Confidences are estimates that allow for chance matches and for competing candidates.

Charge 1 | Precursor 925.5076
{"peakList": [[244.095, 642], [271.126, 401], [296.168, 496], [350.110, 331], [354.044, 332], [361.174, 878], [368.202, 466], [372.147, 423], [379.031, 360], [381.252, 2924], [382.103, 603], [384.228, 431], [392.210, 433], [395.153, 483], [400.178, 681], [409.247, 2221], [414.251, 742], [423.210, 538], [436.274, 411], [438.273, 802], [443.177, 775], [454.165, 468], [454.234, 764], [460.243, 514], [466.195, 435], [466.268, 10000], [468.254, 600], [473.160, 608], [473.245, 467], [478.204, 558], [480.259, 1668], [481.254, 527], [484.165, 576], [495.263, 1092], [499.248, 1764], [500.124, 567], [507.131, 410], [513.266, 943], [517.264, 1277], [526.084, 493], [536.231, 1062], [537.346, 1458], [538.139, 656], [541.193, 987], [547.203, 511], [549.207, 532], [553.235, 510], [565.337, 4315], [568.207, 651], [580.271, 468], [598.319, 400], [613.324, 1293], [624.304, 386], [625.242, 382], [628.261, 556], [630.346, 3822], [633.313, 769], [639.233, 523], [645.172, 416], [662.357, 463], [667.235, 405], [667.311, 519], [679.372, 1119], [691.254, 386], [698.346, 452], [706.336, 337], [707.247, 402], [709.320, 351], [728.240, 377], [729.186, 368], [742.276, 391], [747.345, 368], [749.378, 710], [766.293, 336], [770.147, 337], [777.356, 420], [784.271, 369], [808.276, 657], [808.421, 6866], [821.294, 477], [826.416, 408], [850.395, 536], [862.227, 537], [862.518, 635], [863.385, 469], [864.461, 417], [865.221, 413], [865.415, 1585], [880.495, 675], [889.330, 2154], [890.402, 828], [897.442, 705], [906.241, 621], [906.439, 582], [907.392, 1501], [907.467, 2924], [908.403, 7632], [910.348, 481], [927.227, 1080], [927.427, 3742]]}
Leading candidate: (pyro)-QLAIGVNEV
Confidence: near certain, 99%
Calculated mass: 924.4916 Da | Explained intensity: 39% | Bond coverage: 5 of 8 | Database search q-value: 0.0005 | Neutral mass: 924.500 Da
Assigned peaks:
466.268 → b5
808.421 → b8
565.337 → b6
630.346 → y6
381.252 → a4
409.247 → b4
499.248 → y5-H2O
537.346 → a6
613.324 → y6-NH3
517.264 → y5
361.174 → y3
438.273 → a5
400.178 → GVNE internal
460.243 → y4
662.357 → b7-NH3
384.228 → IGVN internal

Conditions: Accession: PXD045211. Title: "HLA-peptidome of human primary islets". In terms of species, the sample is from Homo sapiens. Sample conditions: material: pancreatic islets; clinical group: non-diabetic donor; treatment: none (untreated); extract: HLA class I-bound peptides (W6/32 immunoprecipitation). Undigested sample; no protease applied. The data come from timsTOF SCP.